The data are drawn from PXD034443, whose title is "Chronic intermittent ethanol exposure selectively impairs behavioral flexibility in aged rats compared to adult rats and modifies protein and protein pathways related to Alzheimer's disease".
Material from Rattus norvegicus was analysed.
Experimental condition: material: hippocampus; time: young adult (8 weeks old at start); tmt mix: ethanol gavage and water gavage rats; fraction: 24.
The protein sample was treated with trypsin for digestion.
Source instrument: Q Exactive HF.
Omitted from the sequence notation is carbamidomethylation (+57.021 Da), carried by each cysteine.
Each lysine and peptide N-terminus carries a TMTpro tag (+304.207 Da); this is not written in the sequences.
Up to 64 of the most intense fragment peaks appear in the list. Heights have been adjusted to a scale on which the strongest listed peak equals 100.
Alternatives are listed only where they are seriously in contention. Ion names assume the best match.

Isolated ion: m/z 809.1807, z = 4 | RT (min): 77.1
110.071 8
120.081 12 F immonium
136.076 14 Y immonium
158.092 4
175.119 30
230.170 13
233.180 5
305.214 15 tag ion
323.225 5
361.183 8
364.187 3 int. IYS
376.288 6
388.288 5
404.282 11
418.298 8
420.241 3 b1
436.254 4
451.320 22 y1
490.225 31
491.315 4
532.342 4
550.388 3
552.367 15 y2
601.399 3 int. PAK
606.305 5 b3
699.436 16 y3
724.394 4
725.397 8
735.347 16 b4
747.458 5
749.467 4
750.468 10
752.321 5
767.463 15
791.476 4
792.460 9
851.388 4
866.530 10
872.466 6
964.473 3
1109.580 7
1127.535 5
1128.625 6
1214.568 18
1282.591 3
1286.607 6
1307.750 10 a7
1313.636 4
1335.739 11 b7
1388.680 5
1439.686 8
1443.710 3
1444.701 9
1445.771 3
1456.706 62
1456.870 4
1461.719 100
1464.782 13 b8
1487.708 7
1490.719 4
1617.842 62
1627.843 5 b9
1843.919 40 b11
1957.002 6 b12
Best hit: DGEEPAKEYTDIYSTNIFTK (0.99)
Molecular formula: C127[13C]21H228N26[15N]6O47 | Cleavages seen: 11 of 19 | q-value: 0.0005 | Precursor neutral mass: 3232.694 Da